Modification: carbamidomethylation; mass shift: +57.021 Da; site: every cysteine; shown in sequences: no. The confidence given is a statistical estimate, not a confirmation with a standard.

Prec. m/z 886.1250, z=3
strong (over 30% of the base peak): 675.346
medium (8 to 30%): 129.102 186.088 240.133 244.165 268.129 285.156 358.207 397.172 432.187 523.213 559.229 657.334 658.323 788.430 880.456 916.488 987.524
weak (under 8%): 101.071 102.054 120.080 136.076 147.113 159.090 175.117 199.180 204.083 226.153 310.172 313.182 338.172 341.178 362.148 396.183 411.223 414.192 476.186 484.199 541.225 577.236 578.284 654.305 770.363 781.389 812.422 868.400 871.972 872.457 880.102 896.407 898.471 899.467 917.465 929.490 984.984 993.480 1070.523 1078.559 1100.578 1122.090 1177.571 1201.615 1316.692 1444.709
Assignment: QGVESGLQN(deam)GLKQDTLAQIPGYNPK
Certainty: 0.95
Modifications: deamidation on N9
Elemental formula: C115H186N32O40
Mass error: +1.0 ppm
Matched intensity: 73%
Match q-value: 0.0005
From protein: Sodium-coupled monocarboxylate transporter 2 (Slc5a12, Q49B93)
Location: 580-604
Protein's organism: Mus musculus
Measured neutral mass: 2655.353 Da
What each peak is: 147.113 y_1, 244.165 y_2, 358.207 y_3, 578.284 y_5, 675.346 y_6, 338.172 y_6++, 788.430 y_7, 916.488 y_8, 987.524 y_9, 1316.692 y_12, 871.972 y_16++, 929.490 y_17++, 1078.559 y_20++, 1122.090 y_21++, 186.088 b_2, 285.156 b_3, 414.192 b_4, 129.102 y_1-H2O, 226.153 y_2-H2O, 341.178 y_3-NH3, 658.323 y_6-NH3, 899.467 y_8-NH3, 268.129 b_3-NH3, 396.183 b_4-H2O, 397.172 b_4-NH3, 484.199 b_5-NH3, 541.225 b_6-NH3, 654.305 b_7-NH3, 781.389 b_8-H2O, 896.407 b_9-H2O, 770.363 b_15-NH3++, 101.071 a_1, 880.456 parent-NH3+++, 432.187 PGYN internal, 102.054 imm E, 136.076 imm Y

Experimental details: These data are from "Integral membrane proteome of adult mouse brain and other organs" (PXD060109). Species: Mus musculus. Peptides were generated by digestion with trypsin.